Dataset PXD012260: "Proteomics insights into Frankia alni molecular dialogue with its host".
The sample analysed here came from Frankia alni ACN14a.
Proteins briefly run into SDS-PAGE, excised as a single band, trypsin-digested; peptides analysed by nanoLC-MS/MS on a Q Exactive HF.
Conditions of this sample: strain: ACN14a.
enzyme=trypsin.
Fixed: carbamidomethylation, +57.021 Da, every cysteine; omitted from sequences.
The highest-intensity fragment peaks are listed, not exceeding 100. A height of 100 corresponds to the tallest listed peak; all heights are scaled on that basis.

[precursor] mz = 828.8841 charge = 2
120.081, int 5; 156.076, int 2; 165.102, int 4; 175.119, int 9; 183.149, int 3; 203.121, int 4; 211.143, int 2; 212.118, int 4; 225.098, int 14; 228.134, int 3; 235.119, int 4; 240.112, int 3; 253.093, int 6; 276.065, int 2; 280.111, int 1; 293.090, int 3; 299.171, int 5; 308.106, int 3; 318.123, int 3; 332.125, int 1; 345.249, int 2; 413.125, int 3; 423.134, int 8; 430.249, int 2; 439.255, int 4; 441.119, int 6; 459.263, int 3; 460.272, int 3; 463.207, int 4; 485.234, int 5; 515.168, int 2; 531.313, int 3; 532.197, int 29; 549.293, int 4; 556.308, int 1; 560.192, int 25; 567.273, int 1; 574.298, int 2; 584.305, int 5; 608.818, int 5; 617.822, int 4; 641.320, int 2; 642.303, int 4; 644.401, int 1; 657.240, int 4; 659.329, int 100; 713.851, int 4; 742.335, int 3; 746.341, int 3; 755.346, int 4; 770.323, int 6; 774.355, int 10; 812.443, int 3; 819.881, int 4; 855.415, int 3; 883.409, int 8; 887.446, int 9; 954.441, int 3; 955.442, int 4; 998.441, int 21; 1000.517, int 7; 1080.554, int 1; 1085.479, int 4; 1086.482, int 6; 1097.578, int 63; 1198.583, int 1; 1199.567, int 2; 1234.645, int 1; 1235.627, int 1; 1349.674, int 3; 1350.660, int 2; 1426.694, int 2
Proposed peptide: FCDHPLLDPVGACR (secure, 99%)
Modifications: only the fixed ones
Formula: C71H109N21O21S2
Calculated mass: 1655.7548 Da
Mass error: -0.7 ppm
Cleavages seen: 10 of 13
From protein: NADH-quinone oxidoreductase (nuoG, Q0RRW2)
Protein positions: 48-61
Species: Frankia alni
Residues the ladder does not order: P9-V10, G11-C13
Peak annotations: 120.081 [imm. F]; 175.119 [y1]; 183.149 [internal PL-28]; 211.143 [internal PL]; 225.098 [internal DH-28]; 228.134 [internal VGA]; 235.119 [internal HP]; 253.093 [internal DH]; 276.065 [internal CD]; 280.111 [a2]; 308.106 [b2]; 318.123 [y2-17]; 413.125 [internal CDH]; 423.134 [b3]; 439.255 [internal PLLD]; 463.207 [y4]; 532.197 [a4]; 549.293 [y10^2+]; 560.192 [b4]; 608.818 [y11-18^2+]; 617.822 [y11^2+]; 642.303 [y6-17]; 657.240 [b5]; 659.329 [y6]; 742.335 [a6]; 746.341 [y13-18^2+]; 755.346 [y13^2+]; 770.323 [b6]; 774.355 [y7]; 819.881 [prec-18^2+]; 855.415 [a7]; 883.409 [b7]; 887.446 [y8]; 998.441 [b8]; 1000.517 [y9]; 1080.554 [y10-17]; 1097.578 [y10]; 1234.645 [y11]; 1349.674 [y12]